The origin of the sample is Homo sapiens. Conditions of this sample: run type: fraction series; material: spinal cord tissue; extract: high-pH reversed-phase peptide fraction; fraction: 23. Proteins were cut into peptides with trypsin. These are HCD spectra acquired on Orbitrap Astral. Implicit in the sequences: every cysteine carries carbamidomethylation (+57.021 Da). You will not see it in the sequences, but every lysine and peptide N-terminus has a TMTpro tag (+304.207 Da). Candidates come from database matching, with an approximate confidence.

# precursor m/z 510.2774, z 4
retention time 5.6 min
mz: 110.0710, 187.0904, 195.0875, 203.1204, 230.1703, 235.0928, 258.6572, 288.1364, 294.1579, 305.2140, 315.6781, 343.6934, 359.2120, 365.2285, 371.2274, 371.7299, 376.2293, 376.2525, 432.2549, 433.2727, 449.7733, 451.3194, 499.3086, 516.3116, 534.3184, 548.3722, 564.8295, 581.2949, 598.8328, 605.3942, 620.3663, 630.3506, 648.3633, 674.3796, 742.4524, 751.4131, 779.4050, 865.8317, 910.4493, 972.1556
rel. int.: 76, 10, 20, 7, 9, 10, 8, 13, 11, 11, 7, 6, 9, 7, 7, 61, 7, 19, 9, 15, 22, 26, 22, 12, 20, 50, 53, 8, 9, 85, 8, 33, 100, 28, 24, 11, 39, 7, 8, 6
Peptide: AGTNMMMVGVHGPK
Confidence: almost certain, 99%
Modifications: only the fixed ones
Precursor error: -0.7 ppm
Intensity explained: 83%
Backbone bonds with an ion: 12 of 13
Source protein: Filamin-C (FLNC, Q14315)
Residues: 2663-2676
Organism: Homo sapiens
Matched peaks: b4 at 648.3633; y3 at 605.3942; imm. H at 110.0710; y4++ at 371.7299; y8++ at 564.8295; y2 at 548.3722; b5 at 779.4050; y9++ at 630.3506; y1 at 451.3194; y4 at 742.4524; y7++ at 499.3086; y6++ at 449.7733; b3 at 534.3184; int(HG) at 195.0875; b1 at 376.2525; b2 at 433.2727; int(MVG) at 288.1364; b3-H2O at 516.3116; a5 at 751.4131; cleaved tag at 305.2140; int(GVH) at 294.1579; b6 at 910.4493; a4 at 620.3663